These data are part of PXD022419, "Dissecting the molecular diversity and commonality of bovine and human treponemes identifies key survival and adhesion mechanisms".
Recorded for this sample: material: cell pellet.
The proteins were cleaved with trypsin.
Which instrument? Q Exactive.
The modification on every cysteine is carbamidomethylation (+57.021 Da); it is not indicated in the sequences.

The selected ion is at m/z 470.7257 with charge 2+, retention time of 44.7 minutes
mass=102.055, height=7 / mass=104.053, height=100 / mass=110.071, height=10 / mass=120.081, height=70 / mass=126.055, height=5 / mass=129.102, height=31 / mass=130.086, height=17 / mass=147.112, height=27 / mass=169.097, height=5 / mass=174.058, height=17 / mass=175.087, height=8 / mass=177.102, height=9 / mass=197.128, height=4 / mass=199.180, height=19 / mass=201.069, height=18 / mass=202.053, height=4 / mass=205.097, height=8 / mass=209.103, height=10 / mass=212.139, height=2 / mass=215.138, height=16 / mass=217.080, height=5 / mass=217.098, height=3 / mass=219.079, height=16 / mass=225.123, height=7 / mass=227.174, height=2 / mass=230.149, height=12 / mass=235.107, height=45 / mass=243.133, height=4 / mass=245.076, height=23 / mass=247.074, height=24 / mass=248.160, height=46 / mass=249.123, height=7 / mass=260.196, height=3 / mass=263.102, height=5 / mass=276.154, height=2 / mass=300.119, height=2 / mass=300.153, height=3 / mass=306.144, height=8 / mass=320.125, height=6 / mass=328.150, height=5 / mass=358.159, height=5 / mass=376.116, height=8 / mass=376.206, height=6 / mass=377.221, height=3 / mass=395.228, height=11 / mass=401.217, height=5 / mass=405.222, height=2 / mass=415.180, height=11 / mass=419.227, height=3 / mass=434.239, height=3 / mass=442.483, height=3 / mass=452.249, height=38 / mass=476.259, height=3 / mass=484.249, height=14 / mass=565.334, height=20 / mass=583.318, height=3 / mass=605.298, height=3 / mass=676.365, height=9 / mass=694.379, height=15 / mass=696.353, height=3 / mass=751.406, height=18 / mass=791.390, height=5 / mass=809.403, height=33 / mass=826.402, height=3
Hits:
* MDELGFTK - 0.99
Error: -0.3 ppm | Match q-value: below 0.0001
Ions assigned: 104.053: imm(M), 120.081: imm(F), 248.160: y2, 452.249: y4, 809.403: y7, 129.102: y1-H2O, 147.112: y1, 247.074: b2, 245.076: internal DE, 565.334: y5, 130.086: y1-NH3, 219.079: a2, 215.138: internal EL-CO, 694.379: y6, 230.149: y2-H2O, 395.228: y3, 415.180: internal DELG, 676.365: y6-H2O, 177.102: internal GF-CO, 205.097: internal GF, 306.144: internal GFT, 376.116: b3, 225.123: internal EL-H2O, 102.055: imm(E), 249.123: internal FT, 791.390: y7-H2O, 358.159: internal DEL, 217.080: internal DE-CO, 243.133: internal EL, 300.153: internal ELG, 434.239: y4-H2O, 377.221: y3-H2O, 419.227: internal LGFT